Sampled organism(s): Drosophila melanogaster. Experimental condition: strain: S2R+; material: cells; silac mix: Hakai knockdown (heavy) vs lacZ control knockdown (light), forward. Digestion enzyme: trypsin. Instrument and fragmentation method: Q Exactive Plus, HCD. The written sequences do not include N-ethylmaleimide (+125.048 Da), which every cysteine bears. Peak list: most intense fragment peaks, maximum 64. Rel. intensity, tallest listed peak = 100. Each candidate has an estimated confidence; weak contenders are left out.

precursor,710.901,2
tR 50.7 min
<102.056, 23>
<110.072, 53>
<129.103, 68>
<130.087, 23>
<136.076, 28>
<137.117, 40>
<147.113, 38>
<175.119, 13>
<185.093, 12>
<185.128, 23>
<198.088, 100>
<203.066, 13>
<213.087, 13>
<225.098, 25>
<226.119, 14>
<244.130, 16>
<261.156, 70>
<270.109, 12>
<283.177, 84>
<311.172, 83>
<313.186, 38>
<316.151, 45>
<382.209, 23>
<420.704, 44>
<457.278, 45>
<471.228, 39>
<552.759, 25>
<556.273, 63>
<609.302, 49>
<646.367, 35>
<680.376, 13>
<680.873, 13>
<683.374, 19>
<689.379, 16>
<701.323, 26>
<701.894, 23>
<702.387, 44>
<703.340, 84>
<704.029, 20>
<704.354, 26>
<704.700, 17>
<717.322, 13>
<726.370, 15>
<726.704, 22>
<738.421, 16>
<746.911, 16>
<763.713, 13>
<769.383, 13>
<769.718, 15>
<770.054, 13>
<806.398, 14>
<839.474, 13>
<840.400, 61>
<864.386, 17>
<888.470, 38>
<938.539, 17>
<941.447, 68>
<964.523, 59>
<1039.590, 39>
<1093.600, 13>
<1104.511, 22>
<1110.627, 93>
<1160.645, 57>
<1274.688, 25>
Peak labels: y1 +K 147.11 | y2 +N 261.16 | y4 +PV 457.28 | y6 +PE 683.37 | y7 +R 839.47 | y8 +V 938.54 | y9 +T 1039.59 | y10 +A 1110.63 | b2 +[Delta:H(2)C(2)]-NG 198.09 | b3 +L 311.17 | b4 +A 382.21 | b7 +TVR 738.42 | b9 +PE 964.52 | b11 +PV 1160.65 | b12 +N 1274.69 | y1-H2O 129.10 | y1-NH3 130.09 | y2-NH3 244.13 | y10-NH3 1093.60 | a3 283.18 | precursor-H2O²⁺ 701.89 | precursor-NH3²⁺ 702.39 | internal LA 185.13 | imm. E 102.06
Rank 1: [Delta:H(2)C(2)]-NGLATVRPEPVNK
Probability: 0.85
Calculated mass: 1419.7834 Da
Bond coverage: 9 of 12
Measured neutral mass: 1419.787 Da
Residues whose order the peaks leave open: N1-G2, P8-E9, P10-V11